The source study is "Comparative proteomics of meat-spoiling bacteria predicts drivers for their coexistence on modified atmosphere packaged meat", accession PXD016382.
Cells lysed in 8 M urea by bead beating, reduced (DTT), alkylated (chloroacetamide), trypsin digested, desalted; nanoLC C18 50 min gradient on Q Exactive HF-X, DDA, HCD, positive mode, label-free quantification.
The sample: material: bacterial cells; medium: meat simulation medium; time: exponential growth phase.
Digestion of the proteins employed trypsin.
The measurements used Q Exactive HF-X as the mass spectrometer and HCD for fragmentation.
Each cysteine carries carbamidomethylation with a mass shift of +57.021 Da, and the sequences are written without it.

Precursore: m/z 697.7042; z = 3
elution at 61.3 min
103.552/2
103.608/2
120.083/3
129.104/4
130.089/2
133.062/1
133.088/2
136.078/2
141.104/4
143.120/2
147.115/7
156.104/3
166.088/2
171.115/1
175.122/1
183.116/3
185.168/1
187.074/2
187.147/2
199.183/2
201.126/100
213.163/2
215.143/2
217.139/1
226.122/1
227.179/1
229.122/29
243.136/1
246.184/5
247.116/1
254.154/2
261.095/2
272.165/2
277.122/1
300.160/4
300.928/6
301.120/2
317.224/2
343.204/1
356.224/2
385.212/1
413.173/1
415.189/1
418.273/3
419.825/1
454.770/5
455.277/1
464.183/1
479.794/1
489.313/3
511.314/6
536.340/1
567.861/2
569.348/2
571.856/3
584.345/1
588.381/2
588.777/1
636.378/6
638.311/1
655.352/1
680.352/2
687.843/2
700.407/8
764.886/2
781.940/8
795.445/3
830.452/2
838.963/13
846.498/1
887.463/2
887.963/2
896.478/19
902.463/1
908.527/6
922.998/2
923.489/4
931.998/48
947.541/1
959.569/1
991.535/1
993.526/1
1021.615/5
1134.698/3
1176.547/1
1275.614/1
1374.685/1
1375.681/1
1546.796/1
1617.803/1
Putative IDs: {"DIADNYQEALRDVVATAVK": "99%"}
Modifications: none
Chemical formula: C90H147N25O32
Calculated mass: 2090.0644 Da
Measured neutral mass: 2090.091 Da
Peak assignments: 129.104: y1-H2O; 130.089: y1-NH3; 136.078: imm(Y); 143.120: VA-CO internal; 147.115: y1; 171.115: VA internal; 187.074: AD internal; 201.126: a2; 229.122: b2; 246.184: y2; 272.165: a3; 300.160: b3; 301.120: ADN internal; 317.224: y3; 343.204: VATA internal; 385.212: DVVA internal; 415.189: b4; 418.273: y4; 464.183: ADNY internal; 479.794: y9^2+; 489.313: y5; 536.340: y10^2+; 571.856: y11^2+; 588.381: y6; 636.378: y12^2+; 700.407: y13^2+; 781.940: y14^2+; 830.452: y15-NH3^2+; 838.963: y15^2+; 887.963: y16-NH3^2+; 896.478: y16^2+; 922.998: y17-H2O^2+; 923.489: y17-NH3^2+; 931.998: y17^2+